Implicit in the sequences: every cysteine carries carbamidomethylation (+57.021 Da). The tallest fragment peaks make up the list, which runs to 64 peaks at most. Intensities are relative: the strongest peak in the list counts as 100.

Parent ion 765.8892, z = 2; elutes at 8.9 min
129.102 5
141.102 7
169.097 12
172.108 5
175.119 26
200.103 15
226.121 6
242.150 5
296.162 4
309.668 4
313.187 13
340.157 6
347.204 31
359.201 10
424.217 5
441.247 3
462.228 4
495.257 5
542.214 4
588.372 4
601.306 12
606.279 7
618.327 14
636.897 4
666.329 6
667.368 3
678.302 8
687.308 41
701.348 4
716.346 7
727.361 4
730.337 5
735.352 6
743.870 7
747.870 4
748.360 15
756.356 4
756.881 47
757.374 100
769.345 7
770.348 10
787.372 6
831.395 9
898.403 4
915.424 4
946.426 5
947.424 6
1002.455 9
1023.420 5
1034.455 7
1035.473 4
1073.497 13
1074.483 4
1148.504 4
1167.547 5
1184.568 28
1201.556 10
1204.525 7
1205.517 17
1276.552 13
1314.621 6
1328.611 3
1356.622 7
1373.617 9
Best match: QALQASQADRDTAR (confident)
PTMs: none | Chemical formula: C60H103N23O24 | Calculated mass: 1529.7546 Da | Share of listed intensity explained: 55% | Bond coverage: 7 of 13 | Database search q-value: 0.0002 | Taxon: Bos taurus | Neutral mass: 1529.764 Da
Peak identities:
  172.108 a2
  175.119 y1
  200.103 b2
  242.150 int. LQ
  296.162 b3-NH3
  313.187 b3
  347.204 y3
  424.217 b4-NH3
  441.247 b4
  462.228 y4
  495.257 b5-NH3
  601.306 y5-NH3
  618.327 y5
  666.329 y12 2+
  756.881 parent-H2O 2+
  757.374 parent-NH3 2+
  787.372 y7-NH3
  915.424 y8-NH3
  1002.455 y9-NH3
  1073.497 y10-NH3
  1167.547 b11-NH3
  1184.568 b11
  1201.556 y11-NH3
Probable co-eluting peptide: GVPAGNSDTEGGQPSR, 2+, precursor 764.86. Ions: y3 359.201, y8 831.395, y9 946.426, y12 1204.525

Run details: The origin of the sample is Bos taurus. The sample: strain: Holstein; material: rumen epithelium. Proteins were digested with trypsin. Recorded with HCD fragmentation (instrument: Q Exactive HF).